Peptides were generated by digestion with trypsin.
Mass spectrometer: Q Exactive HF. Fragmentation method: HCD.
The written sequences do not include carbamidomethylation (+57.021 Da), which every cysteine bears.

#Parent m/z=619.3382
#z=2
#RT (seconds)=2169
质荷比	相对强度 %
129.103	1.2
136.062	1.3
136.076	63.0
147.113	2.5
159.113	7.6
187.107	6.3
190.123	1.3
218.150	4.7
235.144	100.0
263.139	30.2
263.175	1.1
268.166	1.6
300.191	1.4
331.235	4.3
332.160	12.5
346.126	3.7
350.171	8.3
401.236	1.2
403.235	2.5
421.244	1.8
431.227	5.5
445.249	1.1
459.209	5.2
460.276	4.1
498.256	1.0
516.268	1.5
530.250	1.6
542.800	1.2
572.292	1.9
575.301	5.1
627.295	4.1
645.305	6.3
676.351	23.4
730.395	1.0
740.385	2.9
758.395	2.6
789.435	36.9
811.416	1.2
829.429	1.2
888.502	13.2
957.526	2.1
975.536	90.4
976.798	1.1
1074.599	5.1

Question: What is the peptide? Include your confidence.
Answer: YVSVITDEIAK
Reliability: 99%

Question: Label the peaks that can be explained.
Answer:
* 147.113 = y1 +K
* 218.150 = y2 +A
* 331.235 = y3 +I
* 460.276 = y4 +E
* 575.301 = y5 +D
* 676.351 = y6 +T
* 789.435 = y7 +I
* 888.502 = y8 +V
* 975.536 = y9 +S
* 1074.599 = y10 +V
* 263.139 = b2 +YV
* 350.171 = b3 +S
* 129.103 = y1-H2O
* 957.526 = y9-H2O
* 332.160 = b3-H2O
* 431.227 = b4-H2O
* 235.144 = a2
* 159.113 = int(VS-CO)
* 187.107 = int(VS)
* 300.191 = int(SVI)
* 346.126 = int(TDE)
* 401.236 = int(SVIT)
* 459.209 = int(ITDE)
* 136.076 = immonium Y